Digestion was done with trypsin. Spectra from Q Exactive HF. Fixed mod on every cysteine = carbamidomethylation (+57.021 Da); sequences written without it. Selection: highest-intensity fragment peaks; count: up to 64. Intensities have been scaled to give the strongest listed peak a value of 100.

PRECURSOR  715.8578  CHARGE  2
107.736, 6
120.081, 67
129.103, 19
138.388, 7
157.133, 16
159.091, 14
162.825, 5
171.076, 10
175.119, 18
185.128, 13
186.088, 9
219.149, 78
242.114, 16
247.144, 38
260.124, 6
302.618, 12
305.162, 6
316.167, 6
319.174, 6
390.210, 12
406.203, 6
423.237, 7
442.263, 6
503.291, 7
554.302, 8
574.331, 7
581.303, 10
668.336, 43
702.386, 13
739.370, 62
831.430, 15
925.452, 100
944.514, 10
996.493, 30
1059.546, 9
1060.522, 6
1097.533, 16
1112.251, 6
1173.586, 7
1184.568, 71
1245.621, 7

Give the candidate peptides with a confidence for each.
FVSTAWASASTFR
Confidence: 99%
Alternatives: none

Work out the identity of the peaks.
120.081 Imm-F | 159.091 Imm-W | 175.119 y1+ | 219.149 a2+ | 242.114 int(STA-H2O) | 247.144 b2+ | 260.124 int(STA) | 305.162 y2-NH3+ | 316.167 b3-H2O+ | 423.237 y3+ | 581.303 y5+ | 668.336 y6+ | 739.370 y7+ | 925.452 y8+ | 996.493 y9+ | 1097.533 y10+ | 1184.568 y11+

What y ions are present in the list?
y1, y3, y5, y6, y7, y8, y9, y10 and y11.

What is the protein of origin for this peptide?
Catalase-peroxidase (katG, A0A1L9UU10), residues 484 to 496.

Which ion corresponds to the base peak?
m/z 925.452 is assigned as y8+, that is, the last 8 residues (WASASTFR), charge 1+.

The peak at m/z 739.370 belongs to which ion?
It is y7+ at m/z 739.370: the last 7 residues (ASASTFR), charge 1+.